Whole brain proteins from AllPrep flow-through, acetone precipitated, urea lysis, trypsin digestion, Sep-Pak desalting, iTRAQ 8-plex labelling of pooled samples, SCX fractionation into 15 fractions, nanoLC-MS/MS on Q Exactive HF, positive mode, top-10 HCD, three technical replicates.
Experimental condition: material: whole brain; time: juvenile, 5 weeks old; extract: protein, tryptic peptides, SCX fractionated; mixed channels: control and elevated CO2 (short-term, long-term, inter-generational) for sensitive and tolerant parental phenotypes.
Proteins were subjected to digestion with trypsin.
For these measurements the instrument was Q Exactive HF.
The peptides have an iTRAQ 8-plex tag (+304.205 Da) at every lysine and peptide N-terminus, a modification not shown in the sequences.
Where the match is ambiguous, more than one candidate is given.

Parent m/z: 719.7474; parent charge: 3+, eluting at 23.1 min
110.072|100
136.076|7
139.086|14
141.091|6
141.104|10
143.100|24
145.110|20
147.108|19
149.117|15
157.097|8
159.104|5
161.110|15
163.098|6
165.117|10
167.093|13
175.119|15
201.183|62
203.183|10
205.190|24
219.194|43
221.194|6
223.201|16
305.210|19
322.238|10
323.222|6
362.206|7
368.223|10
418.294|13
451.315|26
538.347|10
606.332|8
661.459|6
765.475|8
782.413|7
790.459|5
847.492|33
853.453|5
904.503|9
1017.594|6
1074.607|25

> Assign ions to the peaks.
451.315 is y1, 847.492 is y6, 418.294 is b1, 790.459 is b5, 904.503 is b6, 1017.594 is b7, 1074.607 is b8, 606.332 is b9 2+, 110.072 is imm H, 305.210 is whole tag

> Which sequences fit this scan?
IGSLDNIGHVPGGGQK, probability 0.99

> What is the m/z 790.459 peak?
m/z 790.459 is assigned as b5, that is, the first 5 residues (IGSLD), charge 1+.